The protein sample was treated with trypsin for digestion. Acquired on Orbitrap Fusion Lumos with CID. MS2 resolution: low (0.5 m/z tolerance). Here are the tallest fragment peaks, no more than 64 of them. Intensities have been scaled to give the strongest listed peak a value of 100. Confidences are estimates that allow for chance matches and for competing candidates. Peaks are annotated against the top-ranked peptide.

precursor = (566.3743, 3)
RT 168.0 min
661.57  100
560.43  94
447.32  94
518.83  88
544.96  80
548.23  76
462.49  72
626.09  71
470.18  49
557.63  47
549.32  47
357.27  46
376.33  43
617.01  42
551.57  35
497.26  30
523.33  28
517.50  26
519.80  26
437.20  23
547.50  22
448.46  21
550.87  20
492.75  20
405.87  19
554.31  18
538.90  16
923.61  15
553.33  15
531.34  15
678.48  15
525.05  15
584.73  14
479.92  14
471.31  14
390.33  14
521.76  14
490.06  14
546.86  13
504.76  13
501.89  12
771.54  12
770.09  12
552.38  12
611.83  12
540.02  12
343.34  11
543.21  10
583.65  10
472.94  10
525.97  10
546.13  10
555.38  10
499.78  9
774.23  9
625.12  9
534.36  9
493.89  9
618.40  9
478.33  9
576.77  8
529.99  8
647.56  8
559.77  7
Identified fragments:
376.33	y1
447.32	y2
560.43	y3
557.63	y8 2+
357.27	b4 2+
405.87	b5 2+
923.61	b6
462.49	b6 2+
518.83	b7 2+
626.09	b9 2+
647.56	y10-H2O 2+
661.57	y4 or b10 2+
448.46	y2 M+1
Best hit: (tmt)-RVVEPLITLAK(tmt) 99%
Chemical formula: C73[13C]8H143N17[15N]2O19
Theoretical neutral mass: 1696.1017 Da
Mass error: -0.4 ppm
Intensity explained: 43%
Order not shown by the fragments: R1-V3